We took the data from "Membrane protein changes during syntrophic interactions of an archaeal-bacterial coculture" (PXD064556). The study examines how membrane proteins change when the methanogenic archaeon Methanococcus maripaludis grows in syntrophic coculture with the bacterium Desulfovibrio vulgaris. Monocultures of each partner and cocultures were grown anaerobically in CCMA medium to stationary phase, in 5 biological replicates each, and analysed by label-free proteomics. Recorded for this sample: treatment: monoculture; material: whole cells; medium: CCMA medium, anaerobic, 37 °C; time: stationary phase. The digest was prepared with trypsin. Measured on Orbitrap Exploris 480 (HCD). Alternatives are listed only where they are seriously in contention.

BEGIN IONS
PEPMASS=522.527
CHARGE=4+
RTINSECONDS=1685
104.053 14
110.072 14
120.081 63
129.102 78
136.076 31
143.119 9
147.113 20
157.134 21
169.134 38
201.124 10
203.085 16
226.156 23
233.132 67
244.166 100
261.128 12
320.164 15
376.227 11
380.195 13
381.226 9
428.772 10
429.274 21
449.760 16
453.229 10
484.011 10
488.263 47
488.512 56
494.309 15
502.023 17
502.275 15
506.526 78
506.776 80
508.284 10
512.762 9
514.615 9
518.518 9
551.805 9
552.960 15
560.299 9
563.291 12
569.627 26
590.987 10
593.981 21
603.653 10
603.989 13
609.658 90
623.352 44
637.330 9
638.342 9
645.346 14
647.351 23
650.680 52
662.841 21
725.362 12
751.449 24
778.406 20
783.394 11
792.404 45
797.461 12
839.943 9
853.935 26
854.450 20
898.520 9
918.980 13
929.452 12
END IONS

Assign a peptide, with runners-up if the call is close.
M(ox)LGIDRGPEGFFKELHPK, 99%

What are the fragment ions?
y(1)	147.113
y(2)	244.166
y(3)	381.226
y(4)	494.309
y(5)	623.352
y(6)	751.449
y(6)^2+	376.227
y(7)	898.520
y(7)^2+	449.760
y(9)^2+	551.805
y(13)^3+	514.615
y(14)^3+	552.960
y(16)^3+	609.658
y(17)^3+	647.351
b(2)	261.128
b(7)^2+	380.195
b(15)^2+	853.935
b(15)^3+	569.627
y(1)-H2O	129.102
y(2)-H2O	226.156
a(2)	233.132
precursor-CH4SO^4+	506.526
immonium M	104.053
immonium H	110.072
immonium F	120.081
precursor-CH4SO^4+ M+1	506.776

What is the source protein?
H(2)/formate:CoB-CoM heterodisulfide,ferredoxin reductase subunit A (hdrA, Q6LWL2, Methanococcus maripaludis), residues 507 to 524.

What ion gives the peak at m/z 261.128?
m/z 261.128 is due to b(2), that is, the first 2 residues (ML), charge 1+.

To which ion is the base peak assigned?
m/z 244.166 is identified as y(2), representing the last 2 residues (PK), charge 1+.